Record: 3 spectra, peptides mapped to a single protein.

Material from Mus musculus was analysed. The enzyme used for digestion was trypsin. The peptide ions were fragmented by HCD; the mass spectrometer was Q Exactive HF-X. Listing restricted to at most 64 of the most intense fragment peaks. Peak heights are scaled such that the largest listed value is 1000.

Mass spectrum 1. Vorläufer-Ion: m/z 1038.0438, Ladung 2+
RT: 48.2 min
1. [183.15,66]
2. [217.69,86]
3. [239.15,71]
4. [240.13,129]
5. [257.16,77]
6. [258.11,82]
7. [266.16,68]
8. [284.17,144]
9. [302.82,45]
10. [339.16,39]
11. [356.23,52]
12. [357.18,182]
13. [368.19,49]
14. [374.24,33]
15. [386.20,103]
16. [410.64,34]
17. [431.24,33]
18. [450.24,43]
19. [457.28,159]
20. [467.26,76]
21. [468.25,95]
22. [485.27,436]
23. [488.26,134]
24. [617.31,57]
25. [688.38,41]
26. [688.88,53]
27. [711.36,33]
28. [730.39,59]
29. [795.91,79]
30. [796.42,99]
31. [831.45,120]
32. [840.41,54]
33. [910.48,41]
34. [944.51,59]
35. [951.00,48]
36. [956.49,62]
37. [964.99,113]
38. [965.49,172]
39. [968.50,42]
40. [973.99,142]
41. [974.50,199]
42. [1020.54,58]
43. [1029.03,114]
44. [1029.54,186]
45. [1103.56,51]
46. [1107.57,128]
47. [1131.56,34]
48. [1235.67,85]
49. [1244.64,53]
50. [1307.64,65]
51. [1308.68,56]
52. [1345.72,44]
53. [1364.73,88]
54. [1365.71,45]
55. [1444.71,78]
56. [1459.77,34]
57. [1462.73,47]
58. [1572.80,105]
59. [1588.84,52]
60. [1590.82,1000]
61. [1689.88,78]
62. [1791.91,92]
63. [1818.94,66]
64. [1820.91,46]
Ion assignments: y2+ +HK 284.17, y3+ +F 431.24, y4+ +G 488.26, y5+ +E 617.31, y6+ +L 730.39, y7+ +T 831.45, y8+ +L 944.51, y9+ +Y 1107.57, y10+ +K 1235.67, y11+ +E 1364.73, y13+ +PE 1590.82, y13++ 795.91, y14+ +V 1689.88, y15+ +E 1818.94, y16++ +Q 973.99, b2+ +KQ 257.16, b3+ +E 386.20, b4+ +V 485.27, b6+ +PE 711.36, b7+ +E 840.41, b8+ +K 968.50, b9+ +Y 1131.56, b10+ +L 1244.64, b11+ +T 1345.72, b15+ 1791.91, b16++ +H 964.99, y2-H2O+ 266.16, y13-H2O+ 1572.80, y16-NH3++ 965.49, b2-H2O+ 239.15, b2-NH3+ 240.13, b3-H2O+ 368.19, b4-H2O+ 467.26, b4-NH3+ 468.25, b16-NH3++ 956.49, a4+ 457.28, precursor-H2O++ 1029.03, precursor-NH3++ 1029.54, internal QE 258.11, internal QEV-H2O 339.16, internal QEV 357.18, y13++ iso1 796.42
Top candidate: KQEVPEEKYLTLEGFHK
P(correct): 99%

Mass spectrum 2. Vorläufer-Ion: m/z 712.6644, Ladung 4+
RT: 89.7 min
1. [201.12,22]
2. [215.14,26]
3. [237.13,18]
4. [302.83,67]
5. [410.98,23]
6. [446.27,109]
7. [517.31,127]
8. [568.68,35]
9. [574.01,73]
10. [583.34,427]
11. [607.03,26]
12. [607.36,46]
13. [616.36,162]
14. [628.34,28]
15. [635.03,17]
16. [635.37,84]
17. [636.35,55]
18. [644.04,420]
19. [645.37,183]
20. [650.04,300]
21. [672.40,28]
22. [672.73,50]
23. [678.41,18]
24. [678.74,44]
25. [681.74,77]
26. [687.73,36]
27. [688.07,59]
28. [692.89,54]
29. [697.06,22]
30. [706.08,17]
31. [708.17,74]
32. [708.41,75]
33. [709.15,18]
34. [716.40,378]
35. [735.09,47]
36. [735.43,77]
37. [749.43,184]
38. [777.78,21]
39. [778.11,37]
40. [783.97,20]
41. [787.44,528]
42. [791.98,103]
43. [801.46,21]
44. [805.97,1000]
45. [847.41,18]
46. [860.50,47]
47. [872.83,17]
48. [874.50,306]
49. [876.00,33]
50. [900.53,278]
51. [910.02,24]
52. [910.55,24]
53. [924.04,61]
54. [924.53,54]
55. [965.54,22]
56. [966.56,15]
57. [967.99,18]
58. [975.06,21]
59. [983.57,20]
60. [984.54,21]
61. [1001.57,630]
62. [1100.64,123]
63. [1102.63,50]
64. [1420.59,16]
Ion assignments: y4+ 446.27, y5+ +A 517.31, y6+ +Q 645.37, y7+ +A 716.40, y8+ +A 787.44, y9+ +I 900.53, y10+ +T 1001.57, y11+ +V 1100.64, b2+ +TL 215.14, b7+ 801.46, b11++ 636.35, b12++ +L 692.89, b13++ +L 749.43, b14++ +L 805.97, b15++ +H 874.50, b15+++ 583.34, b16++ +V 924.04, b16+++ 616.36, b17+++ +T 650.04, b18+++ +I 687.73, b20+++ +AA 735.09, b21+++ +Q 777.78, y6-NH3+ 628.34, y10-H2O+ 983.57, y10-NH3+ 984.54, precursor-H2O++++ 708.17, precursor-NH3++++ 708.41, internal SL 201.12, internal HV 237.13, b18+++ iso1 688.07, b21+++ iso1 778.11
Top candidate: TLVRSLMNRAELLLHVTIAAQAGLTR
P(correct): 99%

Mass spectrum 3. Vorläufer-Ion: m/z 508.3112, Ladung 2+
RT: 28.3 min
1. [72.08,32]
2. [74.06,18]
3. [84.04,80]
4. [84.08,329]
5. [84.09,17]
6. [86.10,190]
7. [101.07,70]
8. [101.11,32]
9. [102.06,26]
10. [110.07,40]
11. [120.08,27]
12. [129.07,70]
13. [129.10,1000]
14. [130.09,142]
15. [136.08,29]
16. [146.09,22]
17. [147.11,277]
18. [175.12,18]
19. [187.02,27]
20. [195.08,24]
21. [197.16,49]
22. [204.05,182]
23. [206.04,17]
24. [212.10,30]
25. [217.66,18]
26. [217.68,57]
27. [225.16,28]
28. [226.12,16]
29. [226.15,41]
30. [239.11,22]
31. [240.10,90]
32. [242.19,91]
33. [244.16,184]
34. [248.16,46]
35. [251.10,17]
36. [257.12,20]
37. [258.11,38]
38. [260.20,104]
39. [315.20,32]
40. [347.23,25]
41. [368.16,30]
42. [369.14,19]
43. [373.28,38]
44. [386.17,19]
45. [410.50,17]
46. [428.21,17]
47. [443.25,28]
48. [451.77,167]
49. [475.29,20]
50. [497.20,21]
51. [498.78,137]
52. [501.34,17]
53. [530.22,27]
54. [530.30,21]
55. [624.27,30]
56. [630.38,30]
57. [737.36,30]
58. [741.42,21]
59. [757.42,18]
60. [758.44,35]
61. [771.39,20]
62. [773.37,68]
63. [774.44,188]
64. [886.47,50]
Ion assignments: y1+ +K 147.11, y2+ +T 248.16, y3+ +V 347.23, y4+ +Q 475.29, y7+ +GLE 774.44, y8++ +K 451.77, b2+ +LK 242.19, y1-H2O+ 129.10, y1-NH3+ 130.09, y8-NH3++ 443.25, b2-NH3+ 225.16, internal GLEQ 428.21, immonium V 72.08, immonium T 74.06, immonium E-H2O 84.04, immonium K-NH3 84.08, immonium L/I 86.10, immonium Q 101.07, immonium K 101.11, immonium E 102.06
Top candidate: LKGLEQVTK
P(correct): 99%

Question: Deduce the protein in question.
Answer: HECT domain E3 ubiquitin protein ligase 4 (Hectd4, E9Q2E4).